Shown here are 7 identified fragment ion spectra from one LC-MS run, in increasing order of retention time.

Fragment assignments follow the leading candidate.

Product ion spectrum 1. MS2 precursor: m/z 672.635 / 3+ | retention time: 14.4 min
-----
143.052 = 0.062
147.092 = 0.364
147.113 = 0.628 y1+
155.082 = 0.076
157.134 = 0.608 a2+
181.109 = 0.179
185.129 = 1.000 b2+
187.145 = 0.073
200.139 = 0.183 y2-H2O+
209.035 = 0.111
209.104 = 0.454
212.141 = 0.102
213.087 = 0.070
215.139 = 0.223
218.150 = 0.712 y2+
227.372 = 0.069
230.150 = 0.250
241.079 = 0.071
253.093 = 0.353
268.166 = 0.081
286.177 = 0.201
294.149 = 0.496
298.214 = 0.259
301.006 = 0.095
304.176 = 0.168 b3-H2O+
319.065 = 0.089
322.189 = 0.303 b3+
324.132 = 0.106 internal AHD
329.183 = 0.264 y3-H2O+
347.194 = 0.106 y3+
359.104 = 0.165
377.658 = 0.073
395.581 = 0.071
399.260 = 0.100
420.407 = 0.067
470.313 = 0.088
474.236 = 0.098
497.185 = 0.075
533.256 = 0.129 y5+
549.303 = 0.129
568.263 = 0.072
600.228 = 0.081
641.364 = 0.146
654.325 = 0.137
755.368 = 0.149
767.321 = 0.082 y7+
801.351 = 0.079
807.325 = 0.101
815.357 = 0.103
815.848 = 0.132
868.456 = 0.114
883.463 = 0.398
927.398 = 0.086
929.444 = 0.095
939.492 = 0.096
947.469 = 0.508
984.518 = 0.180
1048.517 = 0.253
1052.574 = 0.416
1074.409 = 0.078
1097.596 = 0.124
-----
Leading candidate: IAHDTERDYFM[Oxidation]SGEEAK picked at isotope +1 (90%)

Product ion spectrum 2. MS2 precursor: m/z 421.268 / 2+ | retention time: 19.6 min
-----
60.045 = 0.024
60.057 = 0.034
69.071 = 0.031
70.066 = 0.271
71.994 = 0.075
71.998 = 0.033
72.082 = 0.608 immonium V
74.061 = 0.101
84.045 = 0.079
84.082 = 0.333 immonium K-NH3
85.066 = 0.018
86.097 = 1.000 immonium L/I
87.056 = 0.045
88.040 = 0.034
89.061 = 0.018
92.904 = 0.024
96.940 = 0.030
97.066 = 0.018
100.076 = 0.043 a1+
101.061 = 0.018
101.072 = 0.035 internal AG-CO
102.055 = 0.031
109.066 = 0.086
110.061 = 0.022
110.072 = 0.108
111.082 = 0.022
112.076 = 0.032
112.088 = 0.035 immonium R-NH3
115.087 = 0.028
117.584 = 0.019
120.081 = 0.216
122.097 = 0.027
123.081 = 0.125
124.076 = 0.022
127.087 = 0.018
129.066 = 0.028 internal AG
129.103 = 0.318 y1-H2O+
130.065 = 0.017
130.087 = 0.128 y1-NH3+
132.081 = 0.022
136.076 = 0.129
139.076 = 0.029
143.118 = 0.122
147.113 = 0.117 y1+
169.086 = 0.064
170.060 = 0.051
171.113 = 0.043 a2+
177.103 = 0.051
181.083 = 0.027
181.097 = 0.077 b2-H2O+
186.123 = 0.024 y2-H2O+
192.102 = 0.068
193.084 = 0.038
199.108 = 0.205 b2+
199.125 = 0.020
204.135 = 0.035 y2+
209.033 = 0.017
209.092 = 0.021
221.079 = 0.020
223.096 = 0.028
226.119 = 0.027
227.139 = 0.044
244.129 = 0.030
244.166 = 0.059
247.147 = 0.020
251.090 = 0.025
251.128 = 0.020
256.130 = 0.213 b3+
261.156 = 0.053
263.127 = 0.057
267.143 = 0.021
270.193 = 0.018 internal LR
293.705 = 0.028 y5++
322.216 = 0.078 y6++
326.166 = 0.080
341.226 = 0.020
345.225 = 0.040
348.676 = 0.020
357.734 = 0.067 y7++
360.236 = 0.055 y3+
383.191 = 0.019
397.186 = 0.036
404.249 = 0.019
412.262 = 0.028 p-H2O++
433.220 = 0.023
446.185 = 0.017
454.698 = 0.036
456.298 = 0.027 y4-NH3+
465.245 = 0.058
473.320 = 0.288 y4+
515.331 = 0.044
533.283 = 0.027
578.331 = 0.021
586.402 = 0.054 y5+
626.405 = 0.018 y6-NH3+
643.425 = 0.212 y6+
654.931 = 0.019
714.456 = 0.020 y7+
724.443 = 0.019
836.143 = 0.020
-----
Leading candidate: [Formyl]-VAGILRGK (90%)

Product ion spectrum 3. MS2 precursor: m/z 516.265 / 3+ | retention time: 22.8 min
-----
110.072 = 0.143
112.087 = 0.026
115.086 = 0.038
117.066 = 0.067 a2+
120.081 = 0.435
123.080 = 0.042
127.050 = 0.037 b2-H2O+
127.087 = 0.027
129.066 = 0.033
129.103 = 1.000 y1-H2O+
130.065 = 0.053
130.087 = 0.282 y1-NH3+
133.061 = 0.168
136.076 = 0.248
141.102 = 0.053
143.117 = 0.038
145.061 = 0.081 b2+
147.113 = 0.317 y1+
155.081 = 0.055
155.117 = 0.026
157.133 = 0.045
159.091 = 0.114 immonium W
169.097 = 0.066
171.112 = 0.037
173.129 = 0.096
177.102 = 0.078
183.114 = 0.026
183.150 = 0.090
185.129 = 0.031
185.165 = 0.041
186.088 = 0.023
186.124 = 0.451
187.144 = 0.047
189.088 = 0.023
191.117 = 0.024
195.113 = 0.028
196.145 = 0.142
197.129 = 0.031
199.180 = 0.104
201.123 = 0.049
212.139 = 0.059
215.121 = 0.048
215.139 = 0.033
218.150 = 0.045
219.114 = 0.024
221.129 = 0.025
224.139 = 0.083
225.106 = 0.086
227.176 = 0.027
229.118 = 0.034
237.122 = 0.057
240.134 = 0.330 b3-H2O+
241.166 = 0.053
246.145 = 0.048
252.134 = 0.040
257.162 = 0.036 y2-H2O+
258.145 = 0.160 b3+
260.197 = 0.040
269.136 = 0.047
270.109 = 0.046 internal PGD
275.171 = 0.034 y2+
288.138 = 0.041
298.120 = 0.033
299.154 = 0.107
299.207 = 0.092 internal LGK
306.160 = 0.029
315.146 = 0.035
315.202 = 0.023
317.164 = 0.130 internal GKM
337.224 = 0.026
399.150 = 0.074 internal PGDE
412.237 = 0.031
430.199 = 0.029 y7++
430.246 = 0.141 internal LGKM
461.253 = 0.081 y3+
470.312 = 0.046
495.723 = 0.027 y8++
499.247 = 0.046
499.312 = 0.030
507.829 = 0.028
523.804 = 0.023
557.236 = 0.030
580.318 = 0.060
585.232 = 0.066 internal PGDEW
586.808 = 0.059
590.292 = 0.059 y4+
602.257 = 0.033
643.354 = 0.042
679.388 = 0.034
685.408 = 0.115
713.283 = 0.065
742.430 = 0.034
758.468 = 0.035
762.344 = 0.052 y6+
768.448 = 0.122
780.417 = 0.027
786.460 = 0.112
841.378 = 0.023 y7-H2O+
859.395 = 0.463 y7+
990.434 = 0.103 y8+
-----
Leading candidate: GSLLGKMPGDEWQK picked at isotope +1 (99%)

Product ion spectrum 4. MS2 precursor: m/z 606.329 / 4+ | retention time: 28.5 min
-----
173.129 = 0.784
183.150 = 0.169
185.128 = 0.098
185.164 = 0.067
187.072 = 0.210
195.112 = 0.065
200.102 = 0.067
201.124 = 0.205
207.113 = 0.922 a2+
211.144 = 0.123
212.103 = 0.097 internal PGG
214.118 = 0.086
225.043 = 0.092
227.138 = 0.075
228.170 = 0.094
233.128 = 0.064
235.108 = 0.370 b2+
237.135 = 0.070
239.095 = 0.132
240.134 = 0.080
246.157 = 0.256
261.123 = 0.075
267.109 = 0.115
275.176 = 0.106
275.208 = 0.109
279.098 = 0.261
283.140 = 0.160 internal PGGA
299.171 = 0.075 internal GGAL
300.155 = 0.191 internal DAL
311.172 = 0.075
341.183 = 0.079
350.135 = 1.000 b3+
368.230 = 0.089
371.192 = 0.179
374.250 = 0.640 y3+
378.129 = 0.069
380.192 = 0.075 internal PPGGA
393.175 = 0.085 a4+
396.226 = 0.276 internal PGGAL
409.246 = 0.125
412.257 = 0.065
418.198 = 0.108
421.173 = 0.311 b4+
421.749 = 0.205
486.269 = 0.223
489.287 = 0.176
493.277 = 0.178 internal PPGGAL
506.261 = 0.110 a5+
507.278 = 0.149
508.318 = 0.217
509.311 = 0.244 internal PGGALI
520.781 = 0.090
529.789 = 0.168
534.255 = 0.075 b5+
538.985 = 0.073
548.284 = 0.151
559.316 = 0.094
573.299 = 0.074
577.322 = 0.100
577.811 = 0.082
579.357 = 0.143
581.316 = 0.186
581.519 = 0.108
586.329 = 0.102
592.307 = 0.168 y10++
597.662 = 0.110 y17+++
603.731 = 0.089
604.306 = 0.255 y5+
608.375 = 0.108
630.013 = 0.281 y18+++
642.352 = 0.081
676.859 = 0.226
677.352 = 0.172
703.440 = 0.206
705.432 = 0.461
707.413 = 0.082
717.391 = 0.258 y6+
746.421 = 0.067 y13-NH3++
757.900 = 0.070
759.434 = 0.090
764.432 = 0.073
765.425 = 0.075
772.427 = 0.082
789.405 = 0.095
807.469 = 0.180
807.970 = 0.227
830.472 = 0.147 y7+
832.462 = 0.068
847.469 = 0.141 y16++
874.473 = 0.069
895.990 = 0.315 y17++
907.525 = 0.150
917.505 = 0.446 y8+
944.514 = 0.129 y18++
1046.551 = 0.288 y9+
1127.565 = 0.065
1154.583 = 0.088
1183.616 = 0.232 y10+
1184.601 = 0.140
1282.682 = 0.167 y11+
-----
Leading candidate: AYDALPPGGALIVHESLIDDARK picked at isotope +1 (99%)

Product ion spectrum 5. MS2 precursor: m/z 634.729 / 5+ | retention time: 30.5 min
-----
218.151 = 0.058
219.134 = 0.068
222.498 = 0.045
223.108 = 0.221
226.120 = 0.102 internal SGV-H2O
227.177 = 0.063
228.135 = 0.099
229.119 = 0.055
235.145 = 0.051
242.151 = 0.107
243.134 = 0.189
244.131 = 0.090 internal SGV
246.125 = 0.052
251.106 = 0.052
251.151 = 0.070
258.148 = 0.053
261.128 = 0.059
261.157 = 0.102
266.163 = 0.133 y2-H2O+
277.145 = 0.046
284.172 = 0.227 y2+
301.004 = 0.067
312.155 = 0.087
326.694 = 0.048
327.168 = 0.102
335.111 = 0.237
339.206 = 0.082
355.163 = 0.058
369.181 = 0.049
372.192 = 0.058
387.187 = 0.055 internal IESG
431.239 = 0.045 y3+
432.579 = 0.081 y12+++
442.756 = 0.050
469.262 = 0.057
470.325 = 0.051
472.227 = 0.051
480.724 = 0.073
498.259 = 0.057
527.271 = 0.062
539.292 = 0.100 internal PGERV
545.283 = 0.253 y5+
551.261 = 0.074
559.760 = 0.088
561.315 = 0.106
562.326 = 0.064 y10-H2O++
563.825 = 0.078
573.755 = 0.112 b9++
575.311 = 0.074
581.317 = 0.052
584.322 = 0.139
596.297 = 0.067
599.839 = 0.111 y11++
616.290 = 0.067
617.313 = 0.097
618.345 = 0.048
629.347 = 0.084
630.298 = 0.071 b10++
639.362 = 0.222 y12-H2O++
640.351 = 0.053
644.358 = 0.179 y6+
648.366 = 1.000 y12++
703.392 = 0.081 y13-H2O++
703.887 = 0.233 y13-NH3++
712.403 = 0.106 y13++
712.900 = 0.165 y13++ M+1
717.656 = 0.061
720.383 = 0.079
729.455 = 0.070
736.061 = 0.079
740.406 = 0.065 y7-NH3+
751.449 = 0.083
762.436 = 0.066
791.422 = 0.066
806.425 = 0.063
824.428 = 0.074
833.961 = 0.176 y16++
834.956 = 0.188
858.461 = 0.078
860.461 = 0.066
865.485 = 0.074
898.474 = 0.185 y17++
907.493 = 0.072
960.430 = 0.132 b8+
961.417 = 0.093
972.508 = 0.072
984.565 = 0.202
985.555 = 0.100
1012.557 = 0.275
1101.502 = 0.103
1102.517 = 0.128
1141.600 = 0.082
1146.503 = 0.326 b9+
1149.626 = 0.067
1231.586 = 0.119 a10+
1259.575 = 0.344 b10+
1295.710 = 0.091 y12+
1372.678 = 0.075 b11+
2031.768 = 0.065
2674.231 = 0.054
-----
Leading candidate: ASSWQDREWIIESGVQPGERVIVGGFHK picked at isotope +2 (90%)

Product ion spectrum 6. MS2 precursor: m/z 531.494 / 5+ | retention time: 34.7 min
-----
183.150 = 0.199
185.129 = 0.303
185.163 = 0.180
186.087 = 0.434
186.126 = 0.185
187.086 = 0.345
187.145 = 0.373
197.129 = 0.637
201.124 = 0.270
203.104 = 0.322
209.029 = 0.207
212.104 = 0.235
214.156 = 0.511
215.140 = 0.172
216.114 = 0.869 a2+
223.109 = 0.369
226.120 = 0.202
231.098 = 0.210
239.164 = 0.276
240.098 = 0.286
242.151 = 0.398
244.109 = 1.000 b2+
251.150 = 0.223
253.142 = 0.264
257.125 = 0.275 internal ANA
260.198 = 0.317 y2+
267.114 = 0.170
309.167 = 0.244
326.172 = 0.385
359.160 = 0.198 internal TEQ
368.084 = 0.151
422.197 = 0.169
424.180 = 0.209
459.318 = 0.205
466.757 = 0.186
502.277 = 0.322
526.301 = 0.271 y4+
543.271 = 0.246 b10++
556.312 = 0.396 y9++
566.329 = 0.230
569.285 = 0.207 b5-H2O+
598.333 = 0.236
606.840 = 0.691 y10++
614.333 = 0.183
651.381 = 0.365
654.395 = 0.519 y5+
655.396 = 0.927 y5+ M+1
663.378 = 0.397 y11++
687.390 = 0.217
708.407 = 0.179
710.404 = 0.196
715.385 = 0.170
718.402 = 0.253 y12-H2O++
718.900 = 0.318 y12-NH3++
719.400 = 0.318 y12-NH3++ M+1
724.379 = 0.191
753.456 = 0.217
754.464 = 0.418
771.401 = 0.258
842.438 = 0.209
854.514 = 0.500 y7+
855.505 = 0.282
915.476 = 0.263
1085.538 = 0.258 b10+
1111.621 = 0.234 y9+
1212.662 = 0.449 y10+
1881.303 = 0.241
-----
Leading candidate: GWTNKEIANALQITEQTVKEHIK picked at isotope +2 (90%)

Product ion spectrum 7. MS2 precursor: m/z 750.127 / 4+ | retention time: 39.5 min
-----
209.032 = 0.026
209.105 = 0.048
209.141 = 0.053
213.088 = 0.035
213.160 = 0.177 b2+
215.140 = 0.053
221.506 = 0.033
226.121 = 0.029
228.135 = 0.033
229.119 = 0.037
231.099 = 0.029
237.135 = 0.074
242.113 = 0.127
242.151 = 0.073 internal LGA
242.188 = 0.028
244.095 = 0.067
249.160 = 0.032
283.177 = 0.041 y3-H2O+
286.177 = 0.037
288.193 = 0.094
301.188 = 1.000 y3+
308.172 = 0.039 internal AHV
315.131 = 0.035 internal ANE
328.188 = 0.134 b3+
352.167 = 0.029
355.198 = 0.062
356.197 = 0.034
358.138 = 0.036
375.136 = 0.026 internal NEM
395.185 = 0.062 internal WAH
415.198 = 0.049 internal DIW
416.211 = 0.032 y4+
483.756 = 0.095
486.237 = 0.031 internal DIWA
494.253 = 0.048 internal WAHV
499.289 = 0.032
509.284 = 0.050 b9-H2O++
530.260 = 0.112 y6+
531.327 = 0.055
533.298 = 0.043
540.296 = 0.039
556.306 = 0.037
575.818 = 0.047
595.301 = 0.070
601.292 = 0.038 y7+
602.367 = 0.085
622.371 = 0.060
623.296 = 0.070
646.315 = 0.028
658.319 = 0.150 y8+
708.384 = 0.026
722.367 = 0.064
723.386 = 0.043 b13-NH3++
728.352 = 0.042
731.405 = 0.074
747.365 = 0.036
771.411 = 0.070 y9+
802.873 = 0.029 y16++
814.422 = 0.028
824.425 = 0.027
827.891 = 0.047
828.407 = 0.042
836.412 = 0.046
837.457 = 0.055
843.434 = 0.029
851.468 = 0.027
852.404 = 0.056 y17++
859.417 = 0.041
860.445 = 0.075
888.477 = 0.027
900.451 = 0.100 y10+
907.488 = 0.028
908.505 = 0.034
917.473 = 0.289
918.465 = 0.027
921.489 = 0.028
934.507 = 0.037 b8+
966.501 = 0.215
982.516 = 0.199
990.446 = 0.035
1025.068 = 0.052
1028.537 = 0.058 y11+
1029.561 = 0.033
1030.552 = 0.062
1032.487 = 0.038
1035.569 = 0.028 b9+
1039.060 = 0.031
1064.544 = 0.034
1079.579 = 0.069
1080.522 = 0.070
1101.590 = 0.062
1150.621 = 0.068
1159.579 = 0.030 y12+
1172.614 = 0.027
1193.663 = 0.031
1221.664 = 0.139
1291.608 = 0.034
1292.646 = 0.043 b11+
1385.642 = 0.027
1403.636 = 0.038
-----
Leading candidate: VIDIWAHVTEQVANEMMKELGAGGDPGK picked at isotope +2 (99%)

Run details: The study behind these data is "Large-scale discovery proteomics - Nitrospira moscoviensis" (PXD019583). In terms of species, the sample is from Nitrospira moscoviensis. Recorded for this sample: strain: M-1; genome: NZ_CP011801.1; material: cells; medium: NOB mineral salts medium with nitrite; setting: membrane bioreactor, steady state; extract: membrane protein fraction (DDM solubilised). Digested with trypsin. These spectra were measured on Q Exactive.